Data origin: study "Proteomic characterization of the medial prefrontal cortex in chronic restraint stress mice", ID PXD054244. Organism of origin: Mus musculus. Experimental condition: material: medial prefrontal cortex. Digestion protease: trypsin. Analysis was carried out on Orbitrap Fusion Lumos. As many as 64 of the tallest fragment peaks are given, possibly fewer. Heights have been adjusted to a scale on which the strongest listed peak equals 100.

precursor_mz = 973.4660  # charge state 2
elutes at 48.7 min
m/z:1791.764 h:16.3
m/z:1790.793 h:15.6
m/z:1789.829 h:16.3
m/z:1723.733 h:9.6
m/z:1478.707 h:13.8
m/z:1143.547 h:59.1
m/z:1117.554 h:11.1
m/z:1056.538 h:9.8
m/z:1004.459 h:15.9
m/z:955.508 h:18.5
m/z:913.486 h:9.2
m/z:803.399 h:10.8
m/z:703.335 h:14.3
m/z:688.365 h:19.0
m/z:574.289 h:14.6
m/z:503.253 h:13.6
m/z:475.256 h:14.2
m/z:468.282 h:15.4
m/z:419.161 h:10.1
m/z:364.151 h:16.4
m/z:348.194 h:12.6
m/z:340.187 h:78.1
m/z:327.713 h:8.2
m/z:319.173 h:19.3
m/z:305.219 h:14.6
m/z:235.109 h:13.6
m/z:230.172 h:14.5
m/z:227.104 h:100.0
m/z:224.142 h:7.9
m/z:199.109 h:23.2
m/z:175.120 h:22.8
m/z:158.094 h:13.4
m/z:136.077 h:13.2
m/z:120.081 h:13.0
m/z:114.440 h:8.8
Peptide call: (+304.21)-YGYDSNLFSFESGR 99%
Mods: a TMTpro tag on the N-terminus | Formula: C82[13C]7H125N19[15N]2O28 | Precursor mass error: -0.2 ppm | Explained intensity: 35% | Bond coverage: 7 of 13 | Order taken from the database: G2-Y3, S5-N6, F8-E11, S12-G13
What each peak is: Imm-F (120.081); Imm-Y (136.077); y1-NH3 (158.094); y1 (175.120); y3 (319.173); internal-LFS (348.194); internal-SFE (364.151); b1 (468.282); b3 (688.365); b4 (803.399); b6 (1004.459); b7 (1117.554); y10 (1143.547)